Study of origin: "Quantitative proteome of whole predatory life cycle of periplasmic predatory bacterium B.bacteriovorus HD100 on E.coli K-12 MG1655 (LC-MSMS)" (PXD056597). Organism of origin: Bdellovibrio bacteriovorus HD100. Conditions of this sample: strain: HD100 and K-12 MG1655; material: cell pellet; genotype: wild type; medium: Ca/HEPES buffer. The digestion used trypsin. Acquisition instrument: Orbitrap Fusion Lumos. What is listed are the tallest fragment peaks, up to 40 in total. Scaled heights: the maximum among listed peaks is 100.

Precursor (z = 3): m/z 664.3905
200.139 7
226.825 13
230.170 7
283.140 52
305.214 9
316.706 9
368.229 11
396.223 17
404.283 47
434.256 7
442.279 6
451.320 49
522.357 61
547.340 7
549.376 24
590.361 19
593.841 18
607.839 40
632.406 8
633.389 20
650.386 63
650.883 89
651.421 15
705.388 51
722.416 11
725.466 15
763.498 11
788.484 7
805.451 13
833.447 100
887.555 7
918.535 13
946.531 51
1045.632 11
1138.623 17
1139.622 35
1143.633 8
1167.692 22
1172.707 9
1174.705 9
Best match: (tmtpro)-VWDQIPANIQAK(tmtpro) (confidence 99%)
Modified residues: a TMTpro tag on the N-terminus and a TMTpro tag on K12 | Chemical formula: C79[13C]14H149N19[15N]4O24 | Calculated mass: 1990.1497 Da | Matched intensity: 54%
Peak annotations: internal PAN = 283.140 | whole tag = 305.214 | internal IPAN = 396.223 | b1 = 404.283 | y1 = 451.320 | y2 = 522.357 | b2 = 590.361 | y3-H2O = 632.406 | y3-NH3 = 633.389 | b3 = 705.388 | y4 = 763.498 | a4 = 805.451 | b4 = 833.447 | a5 = 918.535 | b5 = 946.531 | y7 = 1045.632
Another precursor seems to contribute: (tmtpro)-AIDALVPIGR, charge 2, m/z 664.91; its peaks: y4 = 442.279 | y7 = 725.466 | b5 = 788.484 | b6 = 887.555